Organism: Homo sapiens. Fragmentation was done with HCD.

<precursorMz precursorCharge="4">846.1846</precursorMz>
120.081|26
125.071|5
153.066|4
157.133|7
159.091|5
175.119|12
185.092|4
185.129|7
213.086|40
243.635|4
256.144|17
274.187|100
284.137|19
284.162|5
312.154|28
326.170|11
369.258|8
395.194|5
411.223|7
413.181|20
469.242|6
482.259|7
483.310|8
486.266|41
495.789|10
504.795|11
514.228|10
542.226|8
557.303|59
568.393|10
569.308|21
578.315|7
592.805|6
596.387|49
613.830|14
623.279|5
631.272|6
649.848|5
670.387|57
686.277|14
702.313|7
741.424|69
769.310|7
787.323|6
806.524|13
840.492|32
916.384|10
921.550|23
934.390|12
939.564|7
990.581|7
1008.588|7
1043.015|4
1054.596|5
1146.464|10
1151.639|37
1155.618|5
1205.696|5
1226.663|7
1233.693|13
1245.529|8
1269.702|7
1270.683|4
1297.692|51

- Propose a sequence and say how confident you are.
  RVINLPLDSM(ox)AAPWETGDTFPDVVAIAPDVR - very high

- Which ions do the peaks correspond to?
  175.119 is y1; 274.187 is y2; 486.266 is y4; 243.635 is y4^2; 557.303 is y5; 670.387 is y6; 741.424 is y7; 840.492 is y8; 939.564 is y9; 1054.596 is y10; 1151.639 is y11; 1043.015 is y19^2; 369.258 is b3; 596.387 is b5; 806.524 is b7; 921.550 is b8; 1008.588 is b9; 504.795 is b9^2; 1155.618 is b10; 578.315 is b10^2; 1226.663 is b11; 613.830 is b11^2; 1297.692 is b12; 469.242 is y4-NH3; 120.081 is b2-NH3^2; 990.581 is b9-H2O; 495.789 is b9-H2O^2; 569.308 is b10-H2O^2; 1233.693 is b12-CH4SO; 568.393 is a5; 1269.702 is a12; 157.133 is AI-CO internal; 185.092 is PD-CO internal; 185.129 is AI internal; 213.086 is PD internal; 256.144 is PW-CO internal; 284.137 is PW internal; 312.154 is PDV internal; 326.170 is PLD internal; 411.223 is PDVV internal; 413.181 is PWE internal; 482.259 is PDVVA internal; 514.228 is PWET internal; 631.272 is PLDSM(ox)A internal; 686.277 is PWETGD internal; 159.091 is immonium W

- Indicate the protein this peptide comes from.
  N-acetylmuramoyl-L-alanine amidase (PGLYRP2, Q96PD5), residues 136 to 166.

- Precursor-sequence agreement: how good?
  Expected m/z 846.1841; deviation +0.5 ppm.

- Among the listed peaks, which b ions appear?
  b3, b5, b7, b8, b9, b10, b11 and b12.

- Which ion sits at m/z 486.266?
  The m/z 486.266 peak is y4, meaning the last 4 residues (PDVR), charge 1+.